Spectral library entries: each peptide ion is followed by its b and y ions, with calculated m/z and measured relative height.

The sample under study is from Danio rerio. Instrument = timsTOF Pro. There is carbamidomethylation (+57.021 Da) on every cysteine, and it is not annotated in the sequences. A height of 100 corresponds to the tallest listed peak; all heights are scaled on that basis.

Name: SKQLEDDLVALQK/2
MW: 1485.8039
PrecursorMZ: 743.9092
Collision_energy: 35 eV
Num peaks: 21
216.134 59 b2
275.171 85 y2
344.193 100 b3
388.255 36 y3
457.277 79 b4
459.293 71 y4
558.361 31 y5
586.320 22 b5
671.445 33 y6
701.346 7 b6
786.472 17 y7
816.373 34 b7
901.499 8 y8
929.457 61 b8
1028.526 27 b9
1030.542 16 y9
1099.563 44 b10
1143.626 41 y10
1212.647 31 b11
1271.684 7 y11
1340.706 18 b12

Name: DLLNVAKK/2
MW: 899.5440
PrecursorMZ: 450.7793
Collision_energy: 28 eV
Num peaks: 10
229.118 24 b2
275.208 28 y2
342.202 12 b3
346.245 24 y3
445.313 31 y4
456.245 11 b4
555.314 13 b5
559.356 38 y5
672.440 100 y6
785.524 24 y7

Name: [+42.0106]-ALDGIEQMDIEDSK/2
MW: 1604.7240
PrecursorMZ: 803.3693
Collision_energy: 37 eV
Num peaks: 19
227.139 24 b2
234.145 5 y2
342.166 65 b3
349.172 19 y3
399.187 100 b4
478.214 64 y4
512.271 43 b5
591.298 22 y5
641.314 12 b6
706.325 18 y6
769.373 20 b7
837.366 26 y7
900.413 13 b8
965.424 18 y8
1015.440 16 b9
1094.467 33 y9
1128.524 5 b10
1207.551 4 y10
1264.573 8 y11

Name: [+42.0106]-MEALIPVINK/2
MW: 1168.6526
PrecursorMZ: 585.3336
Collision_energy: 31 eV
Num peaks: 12
261.156 40 y2
303.101 100 b2
374.138 73 b3
374.240 27 y3
473.308 17 y4
487.222 45 b4
570.361 72 y5
600.306 11 b5
683.445 16 y6
796.529 7 y7
867.566 11 y8
996.609 20 y9

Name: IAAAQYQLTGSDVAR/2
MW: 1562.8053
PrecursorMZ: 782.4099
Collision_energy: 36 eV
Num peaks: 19
246.156 49 y2
256.166 34 b3
327.203 51 b4
345.224 27 y3
455.261 52 b5
460.251 57 y4
547.283 37 y5
604.305 71 y6
618.325 45 b6
705.353 100 y7
746.383 48 b7
818.437 50 y8
859.467 10 b8
946.495 55 y9
960.515 29 b9
1109.559 56 y10
1237.617 10 y11
1308.654 12 y12
1379.691 33 y13